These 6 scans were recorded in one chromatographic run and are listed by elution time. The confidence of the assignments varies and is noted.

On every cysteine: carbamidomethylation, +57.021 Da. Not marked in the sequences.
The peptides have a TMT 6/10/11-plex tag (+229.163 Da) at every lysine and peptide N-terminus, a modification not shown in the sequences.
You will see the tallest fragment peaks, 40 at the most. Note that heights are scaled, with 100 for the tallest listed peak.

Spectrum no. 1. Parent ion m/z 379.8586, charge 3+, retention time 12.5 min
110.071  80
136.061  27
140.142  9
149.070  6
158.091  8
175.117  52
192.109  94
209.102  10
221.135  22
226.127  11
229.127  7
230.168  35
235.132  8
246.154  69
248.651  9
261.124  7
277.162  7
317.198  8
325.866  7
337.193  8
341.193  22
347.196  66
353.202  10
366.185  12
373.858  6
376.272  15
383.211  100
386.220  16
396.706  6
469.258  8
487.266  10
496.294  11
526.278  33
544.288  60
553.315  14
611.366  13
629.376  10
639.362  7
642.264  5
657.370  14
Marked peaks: 175.12 -> y1 +R, 246.15 -> y2 +A, 383.21 -> y3 +H, 192.11 -> y3++, 496.29 -> y4 +L, 248.65 -> y4++, 553.32 -> y5 +G, 277.16 -> y5++, 317.20 -> b1 +S, 642.26 -> b4 +S[Phospho]TG, 158.09 -> y1-NH3, 229.13 -> y2-NH3, 366.19 -> y3-NH3, 386.22 -> b2-H3PO4, 487.27 -> b3-H3PO4, 544.29 -> b4-H3PO4, 657.37 -> b5-H3PO4, 347.20 -> p-H3PO4+++, 209.10 -> internal HA, 110.07 -> imm H, 230.17 -> intact tag
Potential peptides: {"SS[Phospho]TGLHAR": "moderate", "SST[Phospho]GLHAR": "very low", "S[Phospho]STGLHAR": "very low"}
The site of the modification is ambiguous.
Source protein: Phosphocarrier protein HPr (CA_C1820, Q97I34); Location: 10-17; Neutral mass: 1136.554 Da

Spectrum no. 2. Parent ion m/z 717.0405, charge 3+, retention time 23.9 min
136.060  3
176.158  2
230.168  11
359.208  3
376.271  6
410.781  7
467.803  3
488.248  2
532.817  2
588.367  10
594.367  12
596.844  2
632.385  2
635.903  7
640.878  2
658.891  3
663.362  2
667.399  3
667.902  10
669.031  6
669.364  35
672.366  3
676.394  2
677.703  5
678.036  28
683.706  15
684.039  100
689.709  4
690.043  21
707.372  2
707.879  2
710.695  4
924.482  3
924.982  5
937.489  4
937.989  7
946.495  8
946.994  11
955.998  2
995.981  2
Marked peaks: 376.27 -> y1 +K, 410.78 -> y3++ +SK, 467.80 -> y4++ +N, 596.84 -> y6++ +EE, 359.21 -> b1 +E, 488.25 -> b2 +Q[Deamidated], 684.04 -> p-H3PO4+++, 710.70 -> p-H2O+++, 230.17 -> intact tag
Potential peptides: {"EQ[Deamidated]LST[Phospho]SEENSKK with an M+1 precursor": "very low"}
Neutral mass: 2148.100 Da (M+1 peak)

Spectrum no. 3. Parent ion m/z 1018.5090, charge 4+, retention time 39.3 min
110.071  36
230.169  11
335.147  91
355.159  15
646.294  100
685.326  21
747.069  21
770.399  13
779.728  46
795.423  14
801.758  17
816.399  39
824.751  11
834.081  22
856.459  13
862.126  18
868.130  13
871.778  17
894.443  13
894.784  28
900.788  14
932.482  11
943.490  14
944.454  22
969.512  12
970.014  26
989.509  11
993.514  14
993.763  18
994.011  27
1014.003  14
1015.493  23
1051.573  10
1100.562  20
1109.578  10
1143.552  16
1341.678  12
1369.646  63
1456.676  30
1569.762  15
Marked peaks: 335.15 -> y2 +CR, 646.29 -> y5 +PVD, 816.40 -> y7 +GI, 944.45 -> y8 +Q, 1015.49 -> y9 +A, 1143.55 -> y10 +Q, 1369.65 -> y12 +PE, 685.33 -> y12++, 1456.68 -> y13 +S, 1569.76 -> y14 +L, 932.48 -> b7, 943.49 -> b13++, 1100.56 -> b17++, 779.73 -> b18+++ +H, 834.08 -> b19+++ +Y, 871.78 -> b20+++ +L, 900.79 -> b21+++ +S, 1051.57 -> b17-H3PO4++, 1341.68 -> b21-H2O++, 993.51 -> p-H3PO4++++, 355.16 -> internal PEQ, 110.07 -> imm H, 230.17 -> intact tag, 993.76 -> p-H3PO4++++ isotope, 994.01 -> p-H3PO4++++ 2nd isotope
Potential peptides: {"ASNESTITT[Phospho]TNKVVGSAHYLSPEQAQGIPVDCR with an M+2 precursor": "very low", "ASNESTITTT[Phospho]NKVVGSAHYLSPEQAQGIPVDCR with an M+2 precursor": "very low", "ASNESTIT[Phospho]TTNKVVGSAHYLSPEQAQGIPVDCR with an M+2 precursor": "very low", "ASNES[Phospho]TITTTNKVVGSAHYLSPEQAQGIPVDCR with an M+2 precursor": "very low"}
The site of the modification is ambiguous.
Neutral mass: 4070.007 Da (M+2 peak)

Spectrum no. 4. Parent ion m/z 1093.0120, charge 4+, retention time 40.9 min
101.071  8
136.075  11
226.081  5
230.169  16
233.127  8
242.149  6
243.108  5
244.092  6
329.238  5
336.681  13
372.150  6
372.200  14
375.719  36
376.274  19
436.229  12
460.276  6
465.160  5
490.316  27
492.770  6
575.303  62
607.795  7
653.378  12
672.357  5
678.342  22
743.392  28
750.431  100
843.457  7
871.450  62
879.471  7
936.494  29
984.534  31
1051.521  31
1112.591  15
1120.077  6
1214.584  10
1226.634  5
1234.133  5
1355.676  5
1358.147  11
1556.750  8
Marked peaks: 376.27 -> y1 +K, 490.32 -> y2 +N, 653.38 -> y3 +Y, 750.43 -> y4 +P, 375.72 -> y4++, 879.47 -> y5 +E, 936.49 -> y6 +G, 1051.52 -> y7 +N[Deamidated], 1214.58 -> y8 +Y, 607.80 -> y8++, 329.24 -> b1 +V, 460.28 -> b2 +M, 575.30 -> b3 +D, 672.36 -> b4 +P, 743.39 -> b5 +A, 871.45 -> b6 +Q, 984.53 -> b7 +I, 1112.59 -> b8 +Q, 1226.63 -> b9 +N, 1355.68 -> b10 +E, 1556.75 -> b12 +SN, 1120.08 -> b16++, 1234.13 -> b18++ +LD, 1358.15 -> y19-H3PO4++, 843.46 -> a6, 226.08 -> internal NE-H2O, 242.15 -> internal QI, 243.11 -> internal QN, 244.09 -> internal NE, 372.15 -> internal QNE, 465.16 -> internal YN[Deamidated]GE, 101.07 -> imm Q, 136.08 -> imm Y, 230.17 -> intact tag
Potential peptides: {"VMDPAQIQNESNPNNKLDNDDT[Phospho]YYN[Deamidated]GEPYNK": "high"}
Matched intensity: 89%; Source protein: Probable serine/threonine-protein kinase CA_C1728 (CA_C1728, Q97IC2); Location: 283-313; Neutral mass: 4368.019 Da; Order taken from the database: S11-N12, P13-K16, L17-D18, N19-Y23

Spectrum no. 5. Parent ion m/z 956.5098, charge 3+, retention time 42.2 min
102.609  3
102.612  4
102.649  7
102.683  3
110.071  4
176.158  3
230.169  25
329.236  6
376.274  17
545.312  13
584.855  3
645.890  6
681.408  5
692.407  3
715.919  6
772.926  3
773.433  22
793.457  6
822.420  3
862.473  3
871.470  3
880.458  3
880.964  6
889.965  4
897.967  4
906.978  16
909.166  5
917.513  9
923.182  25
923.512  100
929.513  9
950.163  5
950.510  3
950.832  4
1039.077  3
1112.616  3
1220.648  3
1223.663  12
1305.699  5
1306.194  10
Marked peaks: 376.27 -> y1 +K, 692.41 -> y4 +TTN, 793.46 -> y5 +T, 1223.66 -> y9, 329.24 -> b1 +V, 545.31 -> b3 +TD, 645.89 -> b8++, 681.41 -> b9++ +A, 822.42 -> b11++ +S[Phospho]N[Deamidated], 1112.62 -> y17-H3PO4++, 1220.65 -> y19-H3PO4++, 715.92 -> b10-H3PO4++, 773.43 -> b11-H3PO4++, 923.51 -> p-H3PO4+++, 950.16 -> p-H2O+++, 230.17 -> intact tag
Potential peptides: {"VTDFGIAKAS[Phospho]N[Deamidated]ESTITTTNK with an M+1 precursor": "high"}
Matched intensity: 63%; Source protein: Probable serine/threonine-protein kinase CA_C1728 (CA_C1728, Q97IC2); Location: 149-168; Neutral mass: 2866.508 Da (M+1 peak); Order taken from the database: T2-D3, F4-K8, S10-N11, E12-I15, T17-N19

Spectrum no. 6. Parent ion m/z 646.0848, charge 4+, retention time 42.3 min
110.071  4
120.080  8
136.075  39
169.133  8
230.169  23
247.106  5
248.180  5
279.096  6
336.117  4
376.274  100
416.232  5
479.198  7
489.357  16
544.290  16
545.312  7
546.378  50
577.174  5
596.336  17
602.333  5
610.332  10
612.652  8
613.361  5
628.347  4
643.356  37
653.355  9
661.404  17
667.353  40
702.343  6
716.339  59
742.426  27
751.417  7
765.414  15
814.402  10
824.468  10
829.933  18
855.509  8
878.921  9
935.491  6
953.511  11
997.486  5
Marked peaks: 376.27 -> y1 +K, 489.36 -> y2 +I, 546.38 -> y3 +G, 661.40 -> y4 +N[Deamidated], 824.47 -> y5 +Y, 953.51 -> y6 +E, 416.23 -> b2 +AD, 544.29 -> b4 +AG, 643.36 -> b5 +V, 742.43 -> b6 +V, 855.51 -> b7 +I, 716.34 -> b12++, 814.40 -> b14++ +PV, 878.92 -> b15++ +E, 935.49 -> y6-H2O, 610.33 -> b11-H3PO4++, 667.35 -> b12-H3PO4++, 765.41 -> b14-H3PO4++, 829.93 -> b15-H3PO4++, 997.49 -> b18-H3PO4++, 279.10 -> internal YN[Deamidated], 336.12 -> internal YN[Deamidated]G, 110.07 -> imm H, 136.08 -> imm Y, 230.17 -> intact tag
Potential peptides: {"ADAGVVISAS[Phospho]HNPVEYN[Deamidated]GIK with an M+1 precursor": "high"}
Matched intensity: 84%; Source protein: Phosphoglucosamine mutase (glmM, Q97LS0); Location: 91-110; Neutral mass: 2580.310 Da (M+1 peak); Order taken from the database: A1-D2, A3-G4, S8-N12, P13-V14

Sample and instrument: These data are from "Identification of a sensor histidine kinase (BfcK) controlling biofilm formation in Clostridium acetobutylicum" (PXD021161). Organism(s): Clostridium acetobutylicum. Experimental condition: medium: P2 fermentation medium. Digest: trypsin. Spectra were recorded on Q Exactive using HCD fragmentation.